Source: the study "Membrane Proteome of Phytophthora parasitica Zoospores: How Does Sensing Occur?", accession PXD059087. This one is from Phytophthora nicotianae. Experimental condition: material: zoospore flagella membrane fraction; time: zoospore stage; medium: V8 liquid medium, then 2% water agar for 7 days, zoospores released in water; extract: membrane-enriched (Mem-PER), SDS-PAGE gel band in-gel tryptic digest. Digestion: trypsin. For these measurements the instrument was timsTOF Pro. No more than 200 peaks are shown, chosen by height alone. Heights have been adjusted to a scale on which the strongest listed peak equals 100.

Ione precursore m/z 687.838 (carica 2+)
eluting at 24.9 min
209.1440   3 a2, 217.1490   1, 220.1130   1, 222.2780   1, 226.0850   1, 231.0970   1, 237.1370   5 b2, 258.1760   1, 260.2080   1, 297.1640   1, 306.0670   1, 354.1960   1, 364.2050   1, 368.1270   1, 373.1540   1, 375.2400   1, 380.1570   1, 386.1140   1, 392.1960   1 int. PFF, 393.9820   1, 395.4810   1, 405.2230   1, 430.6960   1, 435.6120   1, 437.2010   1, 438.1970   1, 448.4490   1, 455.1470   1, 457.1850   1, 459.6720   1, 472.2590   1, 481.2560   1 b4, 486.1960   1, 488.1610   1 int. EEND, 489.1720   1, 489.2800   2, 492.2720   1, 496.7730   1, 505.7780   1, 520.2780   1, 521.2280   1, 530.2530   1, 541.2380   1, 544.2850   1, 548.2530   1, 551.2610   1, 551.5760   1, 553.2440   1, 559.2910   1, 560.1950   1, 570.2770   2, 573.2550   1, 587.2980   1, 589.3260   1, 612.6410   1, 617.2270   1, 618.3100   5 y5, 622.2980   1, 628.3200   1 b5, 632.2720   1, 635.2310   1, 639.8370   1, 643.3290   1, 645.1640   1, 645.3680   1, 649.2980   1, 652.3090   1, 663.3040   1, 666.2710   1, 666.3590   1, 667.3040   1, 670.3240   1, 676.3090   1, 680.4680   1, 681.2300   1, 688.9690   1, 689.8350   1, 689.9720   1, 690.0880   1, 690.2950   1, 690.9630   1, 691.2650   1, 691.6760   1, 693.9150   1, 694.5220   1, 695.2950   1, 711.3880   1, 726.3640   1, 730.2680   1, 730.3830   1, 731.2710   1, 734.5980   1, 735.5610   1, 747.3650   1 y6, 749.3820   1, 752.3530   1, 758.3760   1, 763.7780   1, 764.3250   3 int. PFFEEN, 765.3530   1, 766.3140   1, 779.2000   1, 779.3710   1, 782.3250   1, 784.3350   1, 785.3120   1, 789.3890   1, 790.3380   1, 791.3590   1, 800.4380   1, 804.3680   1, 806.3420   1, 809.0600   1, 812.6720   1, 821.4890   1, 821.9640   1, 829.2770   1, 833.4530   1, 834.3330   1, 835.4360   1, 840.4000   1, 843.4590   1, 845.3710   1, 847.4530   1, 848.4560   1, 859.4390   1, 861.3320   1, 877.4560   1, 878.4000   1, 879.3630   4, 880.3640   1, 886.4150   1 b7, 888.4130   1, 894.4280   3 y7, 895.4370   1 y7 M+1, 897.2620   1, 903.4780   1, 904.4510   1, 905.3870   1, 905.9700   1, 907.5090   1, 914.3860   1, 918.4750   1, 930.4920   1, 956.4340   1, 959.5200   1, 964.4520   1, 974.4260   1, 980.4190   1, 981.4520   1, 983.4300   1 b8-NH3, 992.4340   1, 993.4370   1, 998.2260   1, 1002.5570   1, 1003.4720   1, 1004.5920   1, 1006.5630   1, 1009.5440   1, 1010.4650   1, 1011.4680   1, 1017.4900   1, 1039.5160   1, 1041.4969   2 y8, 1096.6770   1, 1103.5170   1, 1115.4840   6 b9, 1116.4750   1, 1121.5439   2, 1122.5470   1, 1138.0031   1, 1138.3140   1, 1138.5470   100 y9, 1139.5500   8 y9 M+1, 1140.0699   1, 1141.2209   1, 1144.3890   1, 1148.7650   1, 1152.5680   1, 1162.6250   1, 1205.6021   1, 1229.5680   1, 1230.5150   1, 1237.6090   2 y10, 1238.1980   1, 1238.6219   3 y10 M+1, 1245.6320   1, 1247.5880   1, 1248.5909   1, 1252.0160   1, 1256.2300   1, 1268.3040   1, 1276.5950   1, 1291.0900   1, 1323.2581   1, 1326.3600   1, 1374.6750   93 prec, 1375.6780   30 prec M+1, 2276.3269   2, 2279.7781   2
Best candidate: HVPFFEENDLK
Estimated confidence: firm
Also possible: none close
Modified residues: none
Formula: C64H91N15O19
Calculated monoisotopic mass: 1373.6616 Da
Bond coverage: 8 of 10
Order not shown by the fragments: N8-D9, L10-K11